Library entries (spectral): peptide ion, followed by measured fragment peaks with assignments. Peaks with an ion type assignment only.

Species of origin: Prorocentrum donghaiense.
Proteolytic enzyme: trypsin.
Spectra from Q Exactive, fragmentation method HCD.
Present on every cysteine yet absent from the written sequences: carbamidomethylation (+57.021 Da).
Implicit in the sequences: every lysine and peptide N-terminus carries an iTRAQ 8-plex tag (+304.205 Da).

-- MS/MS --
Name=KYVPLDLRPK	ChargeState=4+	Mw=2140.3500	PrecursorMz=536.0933
Ion m/z & abundance & Annotation \\
409.280 & 100 & y4^2 \\
136.076 & 36 & immonium Y \\
450.789 & 36 & b2^2 \\
500.324 & 34 & b3^2 \\
369.257 & 30 & b1^2 \\
571.860 & 27 & y7^2 \\
451.316 & 26 & y1 \\
548.368 & 24 & y2 \\
305.209 & 23 & intact tag \\
662.904 & 17 & b6^2 \\
326.170 & 13 & internal PLD \\
Confidence: 0.99